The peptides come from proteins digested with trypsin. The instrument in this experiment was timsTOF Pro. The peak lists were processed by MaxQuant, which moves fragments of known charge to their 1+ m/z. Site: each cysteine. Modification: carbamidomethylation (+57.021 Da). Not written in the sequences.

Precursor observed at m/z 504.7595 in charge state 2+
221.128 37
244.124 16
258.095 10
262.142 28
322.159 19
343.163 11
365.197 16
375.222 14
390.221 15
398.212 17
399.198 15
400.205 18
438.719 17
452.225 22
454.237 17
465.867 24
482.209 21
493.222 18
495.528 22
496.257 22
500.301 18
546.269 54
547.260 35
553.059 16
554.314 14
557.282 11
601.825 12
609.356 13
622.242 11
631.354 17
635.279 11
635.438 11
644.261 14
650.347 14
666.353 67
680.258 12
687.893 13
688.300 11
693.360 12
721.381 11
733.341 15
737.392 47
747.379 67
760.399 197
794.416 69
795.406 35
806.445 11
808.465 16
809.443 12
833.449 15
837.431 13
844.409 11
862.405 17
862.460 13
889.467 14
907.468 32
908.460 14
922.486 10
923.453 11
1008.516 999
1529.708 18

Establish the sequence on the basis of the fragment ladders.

The precursor, m/z 504.7595 with charge state 2+, has neutral mass 1007.504 Da.

y series read C-terminus first; origin at water plus a proton (19.018):
y2 262.142: +243.124 = a gap, perhaps D + K, or R + S
y3 399.198: +137.056 = H
y4 546.269: +147.071 = F
y(n) 760.399: +214.130 = a gap, perhaps L/I + T
y(n) 907.468: +147.069 = F
What is left from the last y ion to MH+: 101.04 = T

Stepping through the b ions from the N-terminus, beginning from a proton (1.007):
b(n) 747.379: +746.372 = residues not identified by this step
b(n) 862.405: +115.026 = D
From the final b ion to the full peptide (MH+, water subtracted): 128.10 = K

The steps fix TF[214.130]FHDK, where a mass stands for residues that they leave open.

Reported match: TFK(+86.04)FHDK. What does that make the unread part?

- K(+86.04): calculated 214.132, observed 214.130
Whole peptide: calculated 1007.508 Da, measured 1007.504.

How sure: 0.90
Fragment annotation: 262.142 = y2, 399.198 = y3, 546.269 = y4, 760.399 = y5, 907.468 = y6, 454.237 = y6²⁺, 747.379 = b5, 862.405 = b6, 244.124 = y2-H2O, 889.467 = y6-H2O, 844.409 = b6-H2O, 221.128 = a2, 1008.516 = p